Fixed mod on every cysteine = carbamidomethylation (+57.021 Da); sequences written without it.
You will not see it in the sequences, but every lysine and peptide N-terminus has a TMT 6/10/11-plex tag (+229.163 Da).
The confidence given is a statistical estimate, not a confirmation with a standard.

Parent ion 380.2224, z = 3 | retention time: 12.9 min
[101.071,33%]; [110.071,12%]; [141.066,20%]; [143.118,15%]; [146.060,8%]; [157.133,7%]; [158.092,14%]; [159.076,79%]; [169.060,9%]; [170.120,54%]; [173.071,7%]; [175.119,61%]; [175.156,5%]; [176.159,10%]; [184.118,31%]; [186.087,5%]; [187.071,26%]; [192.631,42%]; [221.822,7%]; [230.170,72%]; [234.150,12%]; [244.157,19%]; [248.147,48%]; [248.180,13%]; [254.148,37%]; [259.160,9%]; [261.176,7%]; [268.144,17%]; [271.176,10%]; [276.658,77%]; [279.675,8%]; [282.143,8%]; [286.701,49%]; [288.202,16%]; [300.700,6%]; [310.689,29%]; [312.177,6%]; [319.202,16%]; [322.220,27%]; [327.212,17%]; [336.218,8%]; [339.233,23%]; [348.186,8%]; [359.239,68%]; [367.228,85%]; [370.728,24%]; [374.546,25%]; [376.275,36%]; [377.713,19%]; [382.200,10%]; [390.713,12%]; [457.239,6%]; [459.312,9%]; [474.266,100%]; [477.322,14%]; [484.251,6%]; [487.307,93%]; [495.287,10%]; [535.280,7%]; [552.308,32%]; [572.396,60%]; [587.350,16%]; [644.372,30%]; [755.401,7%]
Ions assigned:
- y1, 175.12
- y2, 288.20
- y3, 359.24
- y4, 474.27
- y5, 587.35
- y6, 644.37
- b1, 367.23
- b1^2+, 184.12
- b2, 495.29
- b2^2+, 248.15
- b3, 552.31
- b3^2+, 276.66
- b5^2+, 390.71
- y1-NH3, 158.09
- y2-NH3, 271.18
- y4-NH3, 457.24
- y7-NH3, 755.40
- y7-H2O^2+, 377.71
- b3-NH3, 535.28
- b3-NH3^2+, 268.14
- b5-NH3^2+, 382.20
- a1, 339.23
- precursor-NH3^3+, 374.55
- int(DA-CO), 159.08
- int(QG), 186.09
- int(DA), 187.07
- imm Q, 101.07
- imm H, 110.07
- cleaved tag, 230.17
Possible sequences:
1) HQGIDAIR (99%)
Modifications: only the fixed ones
Precursor error: -0.3 ppm
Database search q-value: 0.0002
Order not fixed by the main ion series: none

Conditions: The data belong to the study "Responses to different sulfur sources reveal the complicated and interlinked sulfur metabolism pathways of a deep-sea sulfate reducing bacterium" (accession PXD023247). In terms of species, the sample is from Oceanidesulfovibrio marinus. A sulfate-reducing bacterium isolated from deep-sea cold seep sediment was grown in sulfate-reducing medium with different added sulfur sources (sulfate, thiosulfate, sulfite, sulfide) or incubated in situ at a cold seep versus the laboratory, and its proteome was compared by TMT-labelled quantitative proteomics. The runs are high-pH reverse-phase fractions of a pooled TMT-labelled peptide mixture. Experimental condition: run type: fraction series; strain: CS1; material: cells. Enzymatic digestion was performed using trypsin. MS/MS on Q Exactive Plus, fragmentation by HCD.